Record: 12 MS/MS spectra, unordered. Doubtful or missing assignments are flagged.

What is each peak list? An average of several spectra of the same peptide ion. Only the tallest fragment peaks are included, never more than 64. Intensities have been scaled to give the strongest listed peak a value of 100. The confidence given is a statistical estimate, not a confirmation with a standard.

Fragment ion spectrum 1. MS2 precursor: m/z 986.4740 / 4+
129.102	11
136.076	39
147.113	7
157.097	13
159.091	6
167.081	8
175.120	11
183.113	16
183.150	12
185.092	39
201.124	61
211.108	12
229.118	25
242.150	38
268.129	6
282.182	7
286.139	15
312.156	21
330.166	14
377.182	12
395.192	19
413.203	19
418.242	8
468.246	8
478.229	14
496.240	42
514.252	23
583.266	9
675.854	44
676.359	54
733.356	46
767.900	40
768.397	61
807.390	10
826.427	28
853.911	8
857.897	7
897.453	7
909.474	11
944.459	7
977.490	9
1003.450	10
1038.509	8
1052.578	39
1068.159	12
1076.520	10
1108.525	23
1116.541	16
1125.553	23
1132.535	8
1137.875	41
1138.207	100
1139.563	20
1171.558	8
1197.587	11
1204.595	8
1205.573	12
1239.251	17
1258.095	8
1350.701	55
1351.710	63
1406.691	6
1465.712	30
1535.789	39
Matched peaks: {"imm Y": 136.08, "imm W": 159.09, "y1": 175.12, "a2": 201.12, "b2-H2O": 211.11, "b2": 229.12, "int(PLA)": 282.18, "b3-H2O": 312.16, "b3": 330.17, "b4-H2O": 413.20, "y3": 418.24, "int(PLAAD)": 468.25, "b5-H2O": 514.25, "int(PLAADD)": 583.27, "y13^2+": 733.36, "y8": 909.47, "y17^2+": 1003.45, "y9": 1038.51, "y19-CH4SO^2+": 1076.52, "y19^2+": 1108.53, "y10": 1125.55, "y30^3+": 1137.88, "y30^3+ isotope": 1138.21, "y31^3+": 1171.56, "y22^2+": 1258.10, "y24-NH3^2+": 1406.69, "y13": 1465.71}
Possible peptides:
  EVTTTPLAADDWKGLEPIYETM(+15.99)PGWSESTFGVKDR (90%)
Residues whose order the peaks leave open: E1-V2, P6-K13, G14-E16, P17-I18, Y19-M22, P23-W25, S28-V32, K33-D34

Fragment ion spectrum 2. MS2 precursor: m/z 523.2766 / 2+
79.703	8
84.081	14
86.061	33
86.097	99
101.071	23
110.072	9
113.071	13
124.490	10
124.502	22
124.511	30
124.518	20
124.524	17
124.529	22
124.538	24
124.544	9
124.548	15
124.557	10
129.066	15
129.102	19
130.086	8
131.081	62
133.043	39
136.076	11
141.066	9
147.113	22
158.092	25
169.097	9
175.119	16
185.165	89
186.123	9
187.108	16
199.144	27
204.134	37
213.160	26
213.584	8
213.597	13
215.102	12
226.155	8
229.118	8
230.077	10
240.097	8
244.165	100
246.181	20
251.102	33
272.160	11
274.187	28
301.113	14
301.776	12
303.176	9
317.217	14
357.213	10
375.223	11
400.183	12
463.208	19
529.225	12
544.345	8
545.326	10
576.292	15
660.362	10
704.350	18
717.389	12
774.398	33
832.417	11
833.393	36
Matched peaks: {"imm K-NH3": 84.08, "imm L/I": 86.10, "a2": 101.07, "b2": 129.07, "y1-H2O": 129.10, "y1-NH3": 130.09, "imm C(cam)": 133.04, "y1": 147.11, "y2-H2O": 186.12, "y2-NH3": 187.11, "y2": 204.13, "y3": 317.22, "y5": 544.35}
Possible peptides:
  GAC(+57.02)NVQVIGK (99%)
Taxon: Escherichia coli | Residues whose order the peaks leave open: G1-A2, C3-V5, Q6-V7

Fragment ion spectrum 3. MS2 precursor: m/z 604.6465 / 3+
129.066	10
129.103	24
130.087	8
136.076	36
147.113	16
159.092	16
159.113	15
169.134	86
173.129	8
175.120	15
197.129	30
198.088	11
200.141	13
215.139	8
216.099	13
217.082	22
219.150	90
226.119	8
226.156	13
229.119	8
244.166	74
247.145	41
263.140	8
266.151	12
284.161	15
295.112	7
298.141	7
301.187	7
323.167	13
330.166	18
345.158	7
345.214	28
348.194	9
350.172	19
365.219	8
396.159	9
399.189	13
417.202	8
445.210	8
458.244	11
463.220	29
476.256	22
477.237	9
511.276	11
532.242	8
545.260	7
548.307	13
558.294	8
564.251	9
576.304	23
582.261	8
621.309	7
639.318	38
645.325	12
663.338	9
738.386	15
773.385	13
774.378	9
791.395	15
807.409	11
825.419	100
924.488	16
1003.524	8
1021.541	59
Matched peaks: {"y1-H2O": 129.10, "y1-NH3": 130.09, "imm Y": 136.08, "y1": 147.11, "int(PV-CO)": 169.13, "int(PV)": 197.13, "int(SQ-H2O)": 198.09, "int(SQ)": 216.10, "int(TD)": 217.08, "a2": 219.15, "int(QP)": 226.12, "y2-H2O": 226.16, "int(DL)": 229.12, "y2": 244.17, "b2": 247.15, "int(VY)": 263.14, "int(PVS-H2O)": 266.15, "int(PVS)": 284.16, "int(YM)": 295.11, "int(TDL)": 330.17, "y3": 345.21, "b3": 348.19, "int(SVY)": 350.17, "int(YMT)": 396.16, "int(TDLS)": 417.20, "b4-H2O": 445.21, "y4-H2O": 458.24, "b4": 463.22, "y4": 476.26, "y9^2+": 511.28, "a5": 548.31, "b5-H2O": 558.29, "b5": 576.30, "y5-H2O": 621.31, "y5": 639.32, "b6-H2O": 645.33, "b6": 663.34, "y6": 738.39, "b7-H2O": 773.39, "b7-H2O isotope": 774.38, "b7": 791.40, "y7-H2O": 807.41, "y7": 825.42, "y8": 924.49, "y9-H2O": 1003.52, "y9": 1021.54}
Possible peptides:
  FVTDLSQPVSVYMTPK (99%)
Residues whose order the peaks leave open: F1-V2

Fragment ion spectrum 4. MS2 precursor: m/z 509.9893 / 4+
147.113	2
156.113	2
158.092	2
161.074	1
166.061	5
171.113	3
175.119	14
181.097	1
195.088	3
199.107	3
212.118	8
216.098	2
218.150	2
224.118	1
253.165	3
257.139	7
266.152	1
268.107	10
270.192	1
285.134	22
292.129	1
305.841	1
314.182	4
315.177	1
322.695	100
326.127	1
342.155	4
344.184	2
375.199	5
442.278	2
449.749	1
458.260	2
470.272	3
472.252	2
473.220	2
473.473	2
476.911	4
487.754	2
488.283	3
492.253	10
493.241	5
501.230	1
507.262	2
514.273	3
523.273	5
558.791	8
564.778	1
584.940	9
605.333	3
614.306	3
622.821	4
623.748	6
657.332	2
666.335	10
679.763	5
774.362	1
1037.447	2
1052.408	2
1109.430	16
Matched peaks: {"y1-NH3": 158.09, "y1": 175.12, "int(HG)": 195.09, "a2": 257.14, "y4^2+": 266.15, "int(IR)": 270.19, "b2": 285.13, "int(YQ)": 292.13, "y7^3+": 305.84, "y5-NH3^2+": 314.18, "y5^2+": 322.70, "int(HGM)": 326.13, "b3": 342.16, "y8^3+": 344.18, "y3": 375.20, "y7-NH3^2+": 449.75, "y7^2+": 458.26, "int(IRAE)": 470.27, "y15^4+": 473.22, "y15^4+ isotope": 473.47, "y8-NH3^2+": 507.26, "y4-NH3": 514.27, "y9-NH3^2+": 564.78, "y14^3+": 584.94, "y12-NH3^2+": 774.36}
Possible peptides:
  FHGMYQQDDRDIRAER (99%)
Taxon: Escherichia coli | Residues whose order the peaks leave open: M4-D8, R10-D11, A14-E15

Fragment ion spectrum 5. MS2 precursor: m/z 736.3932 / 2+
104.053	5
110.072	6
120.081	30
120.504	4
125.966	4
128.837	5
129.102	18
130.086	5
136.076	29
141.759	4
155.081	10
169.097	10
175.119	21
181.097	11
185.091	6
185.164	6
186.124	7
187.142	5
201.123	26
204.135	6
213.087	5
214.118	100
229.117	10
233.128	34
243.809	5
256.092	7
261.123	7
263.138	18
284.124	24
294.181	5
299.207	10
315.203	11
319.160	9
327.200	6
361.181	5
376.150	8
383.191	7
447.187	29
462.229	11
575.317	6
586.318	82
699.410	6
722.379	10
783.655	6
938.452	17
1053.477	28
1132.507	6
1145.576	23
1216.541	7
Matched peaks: {"imm Y": 136.08, "a3": 186.12, "y2": 204.14, "b3": 214.12, "int(PGE)": 284.12, "a4": 299.21, "y3": 319.16, "b4": 327.20, "int(PAVD)": 383.19, "int(PGEY)": 447.19, "y6": 586.32, "y7": 699.41, "y11": 1145.58}
Possible peptides:
  GGVIPGEYIPAVDKG (90%)
Taxon: Escherichia coli | Residues whose order the peaks leave open: G1-V3, P5-Y8, P10-V12, K14-G15

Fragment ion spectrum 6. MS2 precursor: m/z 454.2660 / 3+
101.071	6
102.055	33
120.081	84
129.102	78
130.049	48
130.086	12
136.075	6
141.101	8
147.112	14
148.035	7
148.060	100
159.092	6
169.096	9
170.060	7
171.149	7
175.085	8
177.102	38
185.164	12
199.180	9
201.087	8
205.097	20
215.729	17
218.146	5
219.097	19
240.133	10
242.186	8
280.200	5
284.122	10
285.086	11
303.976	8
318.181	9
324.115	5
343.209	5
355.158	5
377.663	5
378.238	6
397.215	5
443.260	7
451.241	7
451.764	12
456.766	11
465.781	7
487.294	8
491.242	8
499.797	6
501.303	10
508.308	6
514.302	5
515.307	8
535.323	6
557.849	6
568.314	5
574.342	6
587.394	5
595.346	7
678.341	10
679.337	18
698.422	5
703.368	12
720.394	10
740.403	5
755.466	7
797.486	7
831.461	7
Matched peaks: {"imm Q": 101.07, "imm E": 102.06, "imm F": 120.08, "y1-H2O": 130.05, "y1": 148.06, "a2": 177.10, "y2-H2O": 201.09, "b2": 205.10, "y2": 219.10, "int(IK)": 242.19, "b3": 318.18, "b8-H2O^2+": 456.77, "b8^2+": 465.78, "int(KQEK)": 514.30, "b9^2+": 515.31, "b5": 574.34, "b6": 703.37, "b7": 831.46}
Possible peptides:
  GFIKQEKVVLAE (99%)
Taxon: Escherichia coli | Residues whose order the peaks leave open: G1-F2, K4-Q5

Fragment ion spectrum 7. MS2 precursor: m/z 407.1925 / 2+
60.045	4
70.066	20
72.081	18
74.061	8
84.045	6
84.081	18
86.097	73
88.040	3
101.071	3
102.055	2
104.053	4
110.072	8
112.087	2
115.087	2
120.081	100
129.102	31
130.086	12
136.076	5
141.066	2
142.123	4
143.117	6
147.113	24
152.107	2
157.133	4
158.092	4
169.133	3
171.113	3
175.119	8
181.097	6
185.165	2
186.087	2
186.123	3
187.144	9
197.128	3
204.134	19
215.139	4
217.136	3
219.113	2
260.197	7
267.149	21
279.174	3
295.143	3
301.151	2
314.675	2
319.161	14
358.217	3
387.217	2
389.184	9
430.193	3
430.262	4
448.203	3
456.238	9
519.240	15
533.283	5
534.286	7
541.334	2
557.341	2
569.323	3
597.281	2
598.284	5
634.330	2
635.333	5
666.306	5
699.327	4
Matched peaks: {"imm E-H2O": 84.05, "imm K-NH3": 84.08, "imm E": 102.06, "imm F": 120.08, "y1-H2O": 129.10, "y1-NH3": 130.09, "y1": 147.11, "y2-H2O": 186.12, "y2": 204.13, "a2": 267.15, "b2": 295.14, "y3-H2O": 301.15, "y3": 319.16, "y4-H2O": 430.19, "y4": 448.20, "y5": 519.24, "y6": 666.31}
Possible peptides:
  FFAEN(+0.98)GK (99%)
Taxon: Escherichia coli | Residues whose order the peaks leave open: none

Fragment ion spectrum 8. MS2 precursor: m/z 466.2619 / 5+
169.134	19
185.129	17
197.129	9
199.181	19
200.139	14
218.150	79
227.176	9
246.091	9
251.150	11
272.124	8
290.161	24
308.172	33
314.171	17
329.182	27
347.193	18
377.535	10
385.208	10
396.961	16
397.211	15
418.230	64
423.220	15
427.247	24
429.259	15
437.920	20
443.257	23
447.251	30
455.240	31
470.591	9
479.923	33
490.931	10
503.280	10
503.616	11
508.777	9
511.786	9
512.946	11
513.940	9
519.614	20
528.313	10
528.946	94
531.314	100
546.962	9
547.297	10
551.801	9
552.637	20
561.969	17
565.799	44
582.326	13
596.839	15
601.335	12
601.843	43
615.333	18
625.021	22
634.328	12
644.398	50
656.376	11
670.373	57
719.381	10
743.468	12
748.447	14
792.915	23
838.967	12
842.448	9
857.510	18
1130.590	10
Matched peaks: {"int(PV-CO)": 169.13, "int(LA)": 185.13, "int(PV)": 197.13, "int(LL-CO)": 199.18, "y2-H2O": 200.14, "y2": 218.15, "int(LL)": 227.18, "int(MN)": 246.09, "int(IH)": 251.15, "int(AEA)": 272.12, "int(GIH)": 308.17, "int(LAE)": 314.17, "y3-H2O": 329.18, "y3": 347.19, "int(LAEA)": 385.21, "y4": 418.23, "a4": 427.25, "y8^2+": 429.26, "b13^3+": 447.25, "b4": 455.24, "b14^3+": 490.93, "b15^3+": 528.95, "y5": 531.31, "b16^3+": 561.97, "b12^2+": 601.84, "y18^3+": 625.02, "y6": 644.40, "b13^2+": 670.37, "y7": 743.47, "b15^2+": 792.92, "y16^2+": 838.97, "b16^2+": 842.45, "y8": 857.51}
Possible peptides:
  FGIHPVAGRLPGHMNVLLAEAK (99%)
Taxon: Escherichia coli | Residues whose order the peaks leave open: F1-H4, P5-V6, A7-G12, A21-K22

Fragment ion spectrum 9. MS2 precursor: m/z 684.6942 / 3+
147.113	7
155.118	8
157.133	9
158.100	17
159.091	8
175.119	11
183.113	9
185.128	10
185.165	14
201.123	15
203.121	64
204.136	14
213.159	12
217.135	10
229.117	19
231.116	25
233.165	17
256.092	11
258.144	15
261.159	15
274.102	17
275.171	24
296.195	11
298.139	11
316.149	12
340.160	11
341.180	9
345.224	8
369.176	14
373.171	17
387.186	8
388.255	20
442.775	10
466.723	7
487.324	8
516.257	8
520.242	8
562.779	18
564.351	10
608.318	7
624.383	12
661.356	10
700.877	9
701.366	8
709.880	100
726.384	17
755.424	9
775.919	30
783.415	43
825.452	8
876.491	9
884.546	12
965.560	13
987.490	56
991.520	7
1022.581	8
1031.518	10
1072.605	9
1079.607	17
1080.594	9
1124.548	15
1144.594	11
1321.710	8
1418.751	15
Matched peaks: {"y1": 175.12, "a2": 233.17, "b2": 261.16, "y7": 876.49, "y8": 991.52}
Possible peptides:
  FLIVTDEATAN(+0.98)MLTDKLR (60%)

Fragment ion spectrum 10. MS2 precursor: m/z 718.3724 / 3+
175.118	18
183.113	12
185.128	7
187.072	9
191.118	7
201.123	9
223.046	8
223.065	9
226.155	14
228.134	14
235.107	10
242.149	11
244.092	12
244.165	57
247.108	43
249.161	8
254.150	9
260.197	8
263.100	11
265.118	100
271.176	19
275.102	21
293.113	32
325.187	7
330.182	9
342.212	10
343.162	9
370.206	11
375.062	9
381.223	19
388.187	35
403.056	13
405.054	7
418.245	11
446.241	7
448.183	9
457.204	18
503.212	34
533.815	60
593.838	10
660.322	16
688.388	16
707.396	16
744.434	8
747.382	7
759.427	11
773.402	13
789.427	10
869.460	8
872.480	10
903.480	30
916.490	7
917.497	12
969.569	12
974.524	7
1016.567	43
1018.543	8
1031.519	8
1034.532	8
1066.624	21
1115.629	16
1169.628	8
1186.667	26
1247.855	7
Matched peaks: {"y3^2+": 191.12, "y2-H2O": 226.16, "int(GGI)": 228.13, "int(GIA)": 242.15, "y2": 244.17, "a2": 265.12, "b2-H2O": 275.10, "b2": 293.11, "y3": 381.22, "b3-H2O": 388.19, "b4-H2O": 503.21, "y6": 688.39}
Possible peptides:
  EYLDFAGGIAVLN(+0.98)TGHLHPK (90%)
Taxon: Escherichia coli | Residues whose order the peaks leave open: E1-Y2, L3-T14, G15-L17, P19-K20

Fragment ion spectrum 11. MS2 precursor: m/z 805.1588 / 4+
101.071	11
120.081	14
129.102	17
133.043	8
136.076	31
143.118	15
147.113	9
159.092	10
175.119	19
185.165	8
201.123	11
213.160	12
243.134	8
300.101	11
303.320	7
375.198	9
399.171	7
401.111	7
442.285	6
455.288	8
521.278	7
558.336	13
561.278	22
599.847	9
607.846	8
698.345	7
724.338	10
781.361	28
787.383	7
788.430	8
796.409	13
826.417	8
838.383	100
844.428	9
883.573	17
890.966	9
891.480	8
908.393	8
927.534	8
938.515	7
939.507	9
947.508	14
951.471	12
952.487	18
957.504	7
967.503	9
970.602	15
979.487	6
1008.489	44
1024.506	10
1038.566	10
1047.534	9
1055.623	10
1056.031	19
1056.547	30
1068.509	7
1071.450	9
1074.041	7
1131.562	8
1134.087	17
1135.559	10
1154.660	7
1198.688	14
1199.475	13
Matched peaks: {"imm Q": 101.07, "imm C(cam)": 133.04, "imm Y": 136.08, "imm W": 159.09, "y1": 175.12, "a2": 201.12, "y3": 375.20, "y4": 561.28, "b6-H2O": 698.35, "y5": 724.34, "y6": 781.36, "b7-H2O": 826.42, "y7": 838.38, "b7": 844.43, "b15^2+": 890.97, "b15^2+ isotope": 891.48, "b16-H2O^2+": 938.52, "b8-H2O": 939.51, "b16^2+": 947.51, "y8": 951.47, "b8": 957.50, "y9": 1008.49, "y18^2+": 1024.51, "b18-NH3^2+": 1047.53, "b18^2+": 1056.03, "b18^2+ isotope": 1056.55, "y19^2+": 1074.04, "b20^2+": 1134.09}
Possible peptides:
  EVDKMLQLNVDERPLIC(+57.02)GVGLGGYWAER (99%)
Taxon: Escherichia coli | Residues whose order the peaks leave open: E1-Q7, D11-L15, C17-G18, A26-E27

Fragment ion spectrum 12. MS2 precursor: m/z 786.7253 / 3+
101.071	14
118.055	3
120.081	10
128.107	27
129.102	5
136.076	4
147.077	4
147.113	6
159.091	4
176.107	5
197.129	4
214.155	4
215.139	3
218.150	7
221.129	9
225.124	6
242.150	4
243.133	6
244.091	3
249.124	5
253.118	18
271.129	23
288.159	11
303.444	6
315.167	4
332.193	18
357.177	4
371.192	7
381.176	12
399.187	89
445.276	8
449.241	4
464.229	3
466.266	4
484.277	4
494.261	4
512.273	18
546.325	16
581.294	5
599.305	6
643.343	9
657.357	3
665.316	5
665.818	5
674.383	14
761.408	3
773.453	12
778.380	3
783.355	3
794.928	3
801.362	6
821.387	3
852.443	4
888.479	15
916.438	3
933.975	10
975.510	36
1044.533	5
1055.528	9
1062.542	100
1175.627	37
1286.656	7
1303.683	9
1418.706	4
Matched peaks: {"imm F": 120.08, "y1-H2O": 129.10, "imm Y": 136.08, "y1": 147.11, "imm W": 159.09, "a2": 221.13, "b2": 249.12, "y7-NH3": 657.36, "y7": 674.38, "y8": 761.41, "y16^2+": 794.93, "y17^2+": 852.44, "y18^2+": 933.98, "y20^2+": 1055.53}
Possible peptides:
  FTGWYDVDLSEKGVSEAKAAGK (90%)
Taxon: Escherichia coli | Residues whose order the peaks leave open: F1-T2, G3-W4, V7-V14, E16-G21

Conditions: Taxonomy: Escherichia coli. Ion dissociation was performed by HCD.